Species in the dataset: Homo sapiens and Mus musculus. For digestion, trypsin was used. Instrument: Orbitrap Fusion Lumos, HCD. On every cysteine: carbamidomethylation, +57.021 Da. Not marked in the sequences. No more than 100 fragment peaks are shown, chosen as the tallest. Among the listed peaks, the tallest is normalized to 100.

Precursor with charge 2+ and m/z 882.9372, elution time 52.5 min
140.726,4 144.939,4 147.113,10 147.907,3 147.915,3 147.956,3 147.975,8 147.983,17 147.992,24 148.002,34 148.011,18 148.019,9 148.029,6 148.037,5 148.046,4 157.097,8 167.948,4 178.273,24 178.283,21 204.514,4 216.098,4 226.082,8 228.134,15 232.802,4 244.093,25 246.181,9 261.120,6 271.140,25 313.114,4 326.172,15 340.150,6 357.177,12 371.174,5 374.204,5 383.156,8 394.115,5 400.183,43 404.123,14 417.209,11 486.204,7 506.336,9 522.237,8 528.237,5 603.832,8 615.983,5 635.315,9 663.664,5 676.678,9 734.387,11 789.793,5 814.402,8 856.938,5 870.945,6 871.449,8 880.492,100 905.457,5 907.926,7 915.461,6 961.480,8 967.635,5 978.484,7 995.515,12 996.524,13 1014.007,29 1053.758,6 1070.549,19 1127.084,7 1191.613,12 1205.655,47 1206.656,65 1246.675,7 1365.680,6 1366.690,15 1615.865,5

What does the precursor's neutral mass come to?
By the relation M = (m/z − 1.00728) × 2, M is 1763.860 Da.

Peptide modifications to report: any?
Yes: carbamylation on the N-terminus.

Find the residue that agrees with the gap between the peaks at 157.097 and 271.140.
Gap of 114.043 observed, consistent with residue mass 114.043 for asparagine (N).

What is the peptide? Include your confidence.
(carb)-LNECPLDPGGYFIVK
Certainty: 0.90

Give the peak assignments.
147.113 y1; 157.097 b1; 246.181 y2; 271.140 b2; 326.172 internal PLD; 371.174 internal CPL; 383.156 b3-NH3; 400.183 b3; 404.123 internal NEC; 486.204 internal CPLD; 506.336 y4; 522.237 internal PGGYF; 635.315 internal PGGYFI; 880.492 y8; 978.484 y9-NH3; 995.515 y9; 996.524 y9 iso1; 1205.655 y11; 1206.656 y11 iso1; 1365.680 y12

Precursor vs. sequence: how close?
By calculation the m/z is 882.9349, which means an error of +2.6 ppm.

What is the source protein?
DNA-directed RNA polymerase III subunit RPC2 (POLR3B, Q9NW08, Homo sapiens), residues 158 to 172; the same sequence is also encoded elsewhere (other genes: 1).

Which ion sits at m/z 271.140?
m/z 271.140 corresponds to b2, i.e. the first 2 residues (LN), charge 1+.

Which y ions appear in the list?
y1, y2, y4, y8, y9, y11 and y12.